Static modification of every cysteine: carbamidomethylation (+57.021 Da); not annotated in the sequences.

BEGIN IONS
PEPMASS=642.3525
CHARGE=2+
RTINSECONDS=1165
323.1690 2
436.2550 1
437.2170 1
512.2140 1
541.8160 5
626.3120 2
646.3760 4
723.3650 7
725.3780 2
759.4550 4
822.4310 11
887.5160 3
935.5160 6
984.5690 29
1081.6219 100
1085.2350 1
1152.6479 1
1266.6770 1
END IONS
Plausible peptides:
  MAPPQISAEVLK, 99%
Modified residues: none
Precursor error: -3.9 ppm
Backbone bonds with an ion: 6 of 11
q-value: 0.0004
Observed mass: 1282.690 Da
Order not shown by the fragments: S7-K12
Peaks accounted for:
1081.62 y10
984.57 y9
646.38 y6
759.46 y7
887.52 y8
626.31 PQISAE internal
323.17 PPQ internal
1152.65 y11
436.26 PPQI internal

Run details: The digest was prepared with trypsin. Instrument = timsTOF Pro.